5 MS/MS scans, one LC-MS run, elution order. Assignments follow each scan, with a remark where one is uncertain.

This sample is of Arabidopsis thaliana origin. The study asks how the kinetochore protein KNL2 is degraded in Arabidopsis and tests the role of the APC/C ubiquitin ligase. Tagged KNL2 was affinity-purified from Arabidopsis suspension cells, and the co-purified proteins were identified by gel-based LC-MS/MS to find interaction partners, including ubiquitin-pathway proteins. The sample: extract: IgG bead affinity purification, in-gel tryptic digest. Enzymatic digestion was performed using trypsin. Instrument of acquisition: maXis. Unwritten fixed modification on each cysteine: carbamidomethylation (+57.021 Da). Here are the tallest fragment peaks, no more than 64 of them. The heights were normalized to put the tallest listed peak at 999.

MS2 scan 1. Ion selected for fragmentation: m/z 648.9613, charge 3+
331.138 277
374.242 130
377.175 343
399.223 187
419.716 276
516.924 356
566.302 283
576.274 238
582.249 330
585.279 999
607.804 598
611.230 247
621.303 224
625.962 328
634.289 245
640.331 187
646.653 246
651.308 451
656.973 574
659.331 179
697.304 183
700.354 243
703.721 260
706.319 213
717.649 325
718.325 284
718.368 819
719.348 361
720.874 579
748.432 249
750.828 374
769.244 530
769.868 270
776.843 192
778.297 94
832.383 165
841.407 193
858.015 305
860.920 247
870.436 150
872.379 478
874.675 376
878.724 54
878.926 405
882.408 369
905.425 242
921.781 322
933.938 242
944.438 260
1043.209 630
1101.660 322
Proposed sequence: unidentified

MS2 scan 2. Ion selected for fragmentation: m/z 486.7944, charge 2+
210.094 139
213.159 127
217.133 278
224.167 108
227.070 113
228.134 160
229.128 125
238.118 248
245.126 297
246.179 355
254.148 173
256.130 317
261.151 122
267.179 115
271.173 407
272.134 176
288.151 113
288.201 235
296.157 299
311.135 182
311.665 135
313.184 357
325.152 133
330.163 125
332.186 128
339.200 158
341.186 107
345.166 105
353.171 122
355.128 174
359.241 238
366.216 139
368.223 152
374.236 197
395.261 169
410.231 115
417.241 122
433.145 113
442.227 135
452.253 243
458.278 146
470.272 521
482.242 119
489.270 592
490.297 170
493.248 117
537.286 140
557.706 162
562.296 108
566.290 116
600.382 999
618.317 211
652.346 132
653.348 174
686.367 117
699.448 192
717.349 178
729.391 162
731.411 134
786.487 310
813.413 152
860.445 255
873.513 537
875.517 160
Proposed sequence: VSSVLQAIR [good]
Assigned peaks: b3-H2O = 256.130, y2-NH3 = 271.173, y2 = 288.201, int LQA = 313.184, y3 = 359.241, y4-NH3 = 470.272, y5 = 600.382, y6 = 699.448, y7 = 786.487, y8 = 873.513

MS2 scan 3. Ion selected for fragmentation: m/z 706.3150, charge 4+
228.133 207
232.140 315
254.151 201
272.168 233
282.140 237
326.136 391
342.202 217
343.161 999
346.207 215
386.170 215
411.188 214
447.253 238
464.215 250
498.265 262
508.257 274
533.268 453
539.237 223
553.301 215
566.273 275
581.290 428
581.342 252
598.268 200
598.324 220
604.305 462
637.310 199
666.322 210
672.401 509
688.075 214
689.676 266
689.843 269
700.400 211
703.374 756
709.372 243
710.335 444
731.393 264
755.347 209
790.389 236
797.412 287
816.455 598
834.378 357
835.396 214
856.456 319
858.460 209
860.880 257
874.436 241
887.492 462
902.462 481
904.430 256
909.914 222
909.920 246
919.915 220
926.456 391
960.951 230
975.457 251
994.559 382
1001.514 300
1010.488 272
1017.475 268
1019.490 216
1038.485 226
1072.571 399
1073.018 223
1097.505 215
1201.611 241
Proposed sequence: IVSFTM[Oxidation]DSSFMEDDEGAQLLEDAQK [tentative] / IVSFTMDSSFM[Oxidation]EDDEGAQLLEDAQK [tentative]
Assigned peaks for the first candidate: y3 = 346.207, b4 = 447.253, y6 = 703.374, y7 = 816.455, y16++ = 919.915, y10 = 1072.571, y11 = 1201.611

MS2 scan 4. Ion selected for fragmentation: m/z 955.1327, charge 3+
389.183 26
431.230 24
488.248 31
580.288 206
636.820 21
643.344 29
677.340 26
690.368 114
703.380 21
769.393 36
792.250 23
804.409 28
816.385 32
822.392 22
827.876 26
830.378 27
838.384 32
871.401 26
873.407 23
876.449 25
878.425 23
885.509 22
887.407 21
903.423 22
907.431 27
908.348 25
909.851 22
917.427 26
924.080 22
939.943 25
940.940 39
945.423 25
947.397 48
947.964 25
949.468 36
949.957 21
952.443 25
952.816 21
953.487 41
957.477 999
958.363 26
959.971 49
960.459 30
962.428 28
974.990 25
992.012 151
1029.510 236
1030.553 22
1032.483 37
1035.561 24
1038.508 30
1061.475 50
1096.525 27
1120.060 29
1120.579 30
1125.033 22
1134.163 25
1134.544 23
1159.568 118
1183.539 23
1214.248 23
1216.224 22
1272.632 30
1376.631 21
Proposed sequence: unassigned

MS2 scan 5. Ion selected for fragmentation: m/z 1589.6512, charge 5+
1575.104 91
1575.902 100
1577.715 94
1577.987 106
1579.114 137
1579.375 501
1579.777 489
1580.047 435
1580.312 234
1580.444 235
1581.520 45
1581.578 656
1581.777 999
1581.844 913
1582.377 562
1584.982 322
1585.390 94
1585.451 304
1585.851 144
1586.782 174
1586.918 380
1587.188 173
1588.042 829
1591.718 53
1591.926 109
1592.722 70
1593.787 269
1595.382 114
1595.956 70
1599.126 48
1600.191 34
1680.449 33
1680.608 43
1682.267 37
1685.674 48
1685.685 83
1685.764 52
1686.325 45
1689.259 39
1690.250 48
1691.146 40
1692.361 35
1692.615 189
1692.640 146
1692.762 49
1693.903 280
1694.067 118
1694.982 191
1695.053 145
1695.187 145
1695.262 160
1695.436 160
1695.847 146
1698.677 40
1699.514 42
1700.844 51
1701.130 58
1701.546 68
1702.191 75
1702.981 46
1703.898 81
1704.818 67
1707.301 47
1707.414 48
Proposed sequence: unassigned